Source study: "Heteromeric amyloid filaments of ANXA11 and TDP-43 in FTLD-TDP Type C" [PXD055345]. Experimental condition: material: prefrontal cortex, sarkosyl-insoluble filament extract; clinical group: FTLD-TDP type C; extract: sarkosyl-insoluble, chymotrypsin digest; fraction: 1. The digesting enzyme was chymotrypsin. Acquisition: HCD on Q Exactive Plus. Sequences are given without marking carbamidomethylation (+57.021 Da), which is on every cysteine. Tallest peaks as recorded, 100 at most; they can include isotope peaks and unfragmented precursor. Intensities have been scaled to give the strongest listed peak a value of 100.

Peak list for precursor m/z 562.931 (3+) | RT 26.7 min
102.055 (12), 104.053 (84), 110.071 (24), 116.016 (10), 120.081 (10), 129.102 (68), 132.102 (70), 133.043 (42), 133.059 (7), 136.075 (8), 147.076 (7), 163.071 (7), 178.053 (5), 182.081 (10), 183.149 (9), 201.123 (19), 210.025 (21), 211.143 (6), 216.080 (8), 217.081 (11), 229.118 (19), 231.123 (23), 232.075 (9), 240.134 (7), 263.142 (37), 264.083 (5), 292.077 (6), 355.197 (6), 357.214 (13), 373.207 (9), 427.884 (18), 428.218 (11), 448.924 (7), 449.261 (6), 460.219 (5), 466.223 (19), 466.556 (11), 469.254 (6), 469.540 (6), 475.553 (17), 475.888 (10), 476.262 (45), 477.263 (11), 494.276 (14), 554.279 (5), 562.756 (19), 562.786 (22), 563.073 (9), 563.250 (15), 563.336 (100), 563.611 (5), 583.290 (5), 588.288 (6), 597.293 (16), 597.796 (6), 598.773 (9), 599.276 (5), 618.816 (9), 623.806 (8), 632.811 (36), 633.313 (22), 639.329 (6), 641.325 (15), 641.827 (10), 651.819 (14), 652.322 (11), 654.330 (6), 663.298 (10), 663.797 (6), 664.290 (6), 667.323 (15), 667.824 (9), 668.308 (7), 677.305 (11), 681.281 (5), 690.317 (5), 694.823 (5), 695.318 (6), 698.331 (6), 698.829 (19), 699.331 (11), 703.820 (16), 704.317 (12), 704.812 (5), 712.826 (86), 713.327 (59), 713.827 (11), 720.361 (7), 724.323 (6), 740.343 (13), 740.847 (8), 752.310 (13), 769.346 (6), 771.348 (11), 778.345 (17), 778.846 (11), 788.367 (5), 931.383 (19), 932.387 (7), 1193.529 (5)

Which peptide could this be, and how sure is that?
VEKHPEKESEACML
Match probability: 99%

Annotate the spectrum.
102.055: Imm-E; 104.053: Imm-M; 110.071: Imm-H; 132.102: y1; 133.043: Imm-C(cam); 201.123: a2; 217.081: int(ES); 229.118: b2; 232.075: int(AC); 263.142: y2; 264.083: int(CM-28); 292.077: int(CM); 355.197: int(PEK); 357.214: b3; 476.262: b4-18; 477.263: b4-18 isotope; 494.276: b4; 588.288: b10-18^2; 597.293: b10^2; 597.796: b10^2 isotope; 623.806: b11-18^2; 632.811: b11^2; 633.313: b11^2 isotope; 703.820: b12-18^2; 704.317: b12-18^2 isotope; 712.826: b12^2; 713.327: b12^2 isotope; 713.827: b12^2 2nd isotope; 720.361: b6; 769.346: b13-18^2; 778.345: b13^2; 778.846: b13^2 isotope

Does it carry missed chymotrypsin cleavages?
None were missed.

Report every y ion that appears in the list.
y1 and y2.

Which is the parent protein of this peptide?
Protein mono-ADP-ribosyltransferase PARP4 (PARP4, Q9UKK3), residues 845 to 858.

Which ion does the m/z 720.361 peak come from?
m/z 720.361 is assigned as b6, that is, the first 6 residues (VEKHPE), charge 1+.